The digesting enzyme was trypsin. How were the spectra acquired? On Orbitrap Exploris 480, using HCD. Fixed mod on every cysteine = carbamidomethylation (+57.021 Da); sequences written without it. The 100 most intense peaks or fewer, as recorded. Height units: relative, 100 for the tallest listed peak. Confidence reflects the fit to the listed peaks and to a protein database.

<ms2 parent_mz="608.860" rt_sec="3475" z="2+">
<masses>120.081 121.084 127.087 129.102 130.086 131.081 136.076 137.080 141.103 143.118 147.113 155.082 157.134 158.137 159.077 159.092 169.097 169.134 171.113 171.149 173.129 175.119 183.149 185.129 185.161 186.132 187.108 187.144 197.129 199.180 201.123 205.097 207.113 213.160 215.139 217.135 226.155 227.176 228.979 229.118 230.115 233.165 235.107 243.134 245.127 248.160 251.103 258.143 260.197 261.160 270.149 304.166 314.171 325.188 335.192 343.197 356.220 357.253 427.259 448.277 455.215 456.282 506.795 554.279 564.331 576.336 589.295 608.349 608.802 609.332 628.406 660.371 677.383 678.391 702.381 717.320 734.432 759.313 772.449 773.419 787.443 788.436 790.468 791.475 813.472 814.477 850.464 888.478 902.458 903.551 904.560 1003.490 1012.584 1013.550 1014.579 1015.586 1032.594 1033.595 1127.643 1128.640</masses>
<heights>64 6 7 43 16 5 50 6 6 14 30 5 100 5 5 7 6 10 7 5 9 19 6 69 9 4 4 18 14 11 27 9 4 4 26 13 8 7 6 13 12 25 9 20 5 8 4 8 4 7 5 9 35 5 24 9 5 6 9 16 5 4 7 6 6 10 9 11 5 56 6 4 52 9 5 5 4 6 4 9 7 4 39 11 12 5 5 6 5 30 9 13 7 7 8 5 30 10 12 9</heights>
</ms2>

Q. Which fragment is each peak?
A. 147.113 is y1, 248.160 is y2, 335.192 is y3, 448.277 is y4, 576.336 is y5, 677.383 is y6, 790.468 is y7, 903.551 is y8, 1032.594 is y9, 185.129 is b2, 314.171 is b3, 427.259 is b4, 129.102 is y1-H2O, 130.086 is y1-NH3, 1014.579 is y9-H2O, 157.134 is a2, 325.188 is int. LTQ-H2O, 343.197 is int. LTQ, 356.220 is int. LEL, 456.282 is int. LLTQ, 158.137 is a2 isotope, 186.132 is b2 isotope, 678.391 is y6 isotope, 791.475 is y7 isotope, 904.560 is y8 isotope, 1015.586 is y9-H2O isotope, 1033.595 is y9 isotope

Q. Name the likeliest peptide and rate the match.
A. ALELLTQISTK
Confidence in the match: confident, 99%

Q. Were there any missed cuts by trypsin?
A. Missed sites: 0.